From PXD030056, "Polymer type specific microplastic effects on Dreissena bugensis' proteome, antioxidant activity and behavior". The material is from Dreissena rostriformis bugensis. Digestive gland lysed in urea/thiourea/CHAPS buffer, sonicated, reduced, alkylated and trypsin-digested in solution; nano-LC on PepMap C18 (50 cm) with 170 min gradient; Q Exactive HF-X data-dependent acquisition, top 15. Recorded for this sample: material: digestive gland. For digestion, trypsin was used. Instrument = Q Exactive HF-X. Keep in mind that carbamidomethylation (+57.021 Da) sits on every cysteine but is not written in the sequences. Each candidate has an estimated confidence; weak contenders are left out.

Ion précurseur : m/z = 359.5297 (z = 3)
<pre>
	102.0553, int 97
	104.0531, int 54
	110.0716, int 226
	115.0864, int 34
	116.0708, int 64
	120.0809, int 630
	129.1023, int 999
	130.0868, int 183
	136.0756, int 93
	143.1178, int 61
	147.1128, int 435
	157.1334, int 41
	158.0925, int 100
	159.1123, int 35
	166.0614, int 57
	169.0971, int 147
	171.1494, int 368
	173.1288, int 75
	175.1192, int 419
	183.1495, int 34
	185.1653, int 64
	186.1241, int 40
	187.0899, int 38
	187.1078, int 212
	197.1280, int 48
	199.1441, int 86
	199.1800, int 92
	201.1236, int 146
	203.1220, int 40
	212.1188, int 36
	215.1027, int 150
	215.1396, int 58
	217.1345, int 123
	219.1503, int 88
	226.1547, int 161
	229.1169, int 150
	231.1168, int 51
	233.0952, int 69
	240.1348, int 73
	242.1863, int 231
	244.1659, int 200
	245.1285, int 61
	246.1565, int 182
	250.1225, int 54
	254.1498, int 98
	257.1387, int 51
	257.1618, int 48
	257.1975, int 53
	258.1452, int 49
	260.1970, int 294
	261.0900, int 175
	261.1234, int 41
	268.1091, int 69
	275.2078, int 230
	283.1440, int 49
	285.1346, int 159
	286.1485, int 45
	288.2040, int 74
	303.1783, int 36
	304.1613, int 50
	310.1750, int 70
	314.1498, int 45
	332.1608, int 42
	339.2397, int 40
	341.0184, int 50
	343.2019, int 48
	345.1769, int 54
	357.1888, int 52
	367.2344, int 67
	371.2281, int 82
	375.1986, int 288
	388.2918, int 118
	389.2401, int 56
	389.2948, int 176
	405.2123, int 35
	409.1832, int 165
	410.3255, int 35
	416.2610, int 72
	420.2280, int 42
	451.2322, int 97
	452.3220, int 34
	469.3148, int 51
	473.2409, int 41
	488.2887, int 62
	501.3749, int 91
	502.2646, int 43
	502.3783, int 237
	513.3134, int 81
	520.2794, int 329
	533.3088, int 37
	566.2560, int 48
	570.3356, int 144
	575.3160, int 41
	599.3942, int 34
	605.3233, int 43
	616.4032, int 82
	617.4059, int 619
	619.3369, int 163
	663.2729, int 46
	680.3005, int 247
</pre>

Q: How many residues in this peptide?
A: 9 residues.

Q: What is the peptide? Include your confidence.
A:
#1 KEPFSIEAR [0.99]

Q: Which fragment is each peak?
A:
102.0553 Imm-E
120.0809 Imm-F
158.0925 y1-NH3
169.0971 b3-H2O++
175.1192 y1
240.1348 b2-H2O
246.1565 y2
258.1452 b2
286.1485 b5-H2O++
357.1888 y3-H2O
375.1986 y3
488.2887 y4
502.2646 b4
575.3160 y5

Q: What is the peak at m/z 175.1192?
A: You are looking at y1 at m/z 175.1192, which corresponds to the last residue (R), charge 1+.